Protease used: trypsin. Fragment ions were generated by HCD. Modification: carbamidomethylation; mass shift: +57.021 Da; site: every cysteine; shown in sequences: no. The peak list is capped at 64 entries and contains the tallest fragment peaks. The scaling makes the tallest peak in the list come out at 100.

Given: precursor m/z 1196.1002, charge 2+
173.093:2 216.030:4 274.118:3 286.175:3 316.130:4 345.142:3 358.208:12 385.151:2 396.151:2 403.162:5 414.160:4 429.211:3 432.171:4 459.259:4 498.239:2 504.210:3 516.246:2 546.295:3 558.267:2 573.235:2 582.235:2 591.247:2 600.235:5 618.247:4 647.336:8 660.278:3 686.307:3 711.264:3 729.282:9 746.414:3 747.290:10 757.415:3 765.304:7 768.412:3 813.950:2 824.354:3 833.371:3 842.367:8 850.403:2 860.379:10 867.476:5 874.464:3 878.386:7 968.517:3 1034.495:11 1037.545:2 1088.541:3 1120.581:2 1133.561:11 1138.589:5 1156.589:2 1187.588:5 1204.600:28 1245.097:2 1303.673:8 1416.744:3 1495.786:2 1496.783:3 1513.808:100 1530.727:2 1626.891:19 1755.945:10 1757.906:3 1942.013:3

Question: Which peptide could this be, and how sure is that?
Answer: SSSTSWELPLVAVCQVTSTPNK, 0.99

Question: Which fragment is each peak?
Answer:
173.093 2 unassigned
216.030 4 unassigned
274.118 3 int SW
286.175 3 unassigned
316.130 4 int WE
345.142 3 b4-18
358.208 12 y3
385.151 2 int SWE-18
396.151 2 unassigned
403.162 5 int SWE
414.160 4 unassigned
429.211 3 int WEL
432.171 4 b5-18
459.259 4 y4
498.239 2 unassigned
504.210 3 int TSWE
516.246 2 int SWEL
546.295 3 y5
558.267 2 unassigned
573.235 2 unassigned
582.235 2 unassigned
591.247 2 unassigned
600.235 5 unassigned
618.247 4 b6-18
647.336 8 y6
660.278 3 unassigned
686.307 3 unassigned
711.264 3 unassigned
729.282 9 unassigned
746.414 3 y7
747.290 10 b7-18
757.415 3 y14^2
765.304 7 b7
768.412 3 unassigned
813.950 2 y15^2
824.354 3 unassigned
833.371 3 unassigned
842.367 8 unassigned
850.403 2 unassigned
860.379 10 b8-18
867.476 5 unassigned
874.464 3 y8
878.386 7 b8
968.517 3 unassigned
1034.495 11 y9
1037.545 2 unassigned
1088.541 3 b10
1120.581 2 unassigned
1133.561 11 y10
1138.589 5 unassigned
1156.589 2 unassigned
1187.588 5 b11
1204.600 28 y11
1245.097 2 unassigned
1303.673 8 y12
1416.744 3 y13
1495.786 2 y14-18
1496.783 3 y14-17
1513.808 100 y14
1530.727 2 unassigned
1626.891 19 y15
1755.945 10 y16
1757.906 3 unassigned
1942.013 3 y17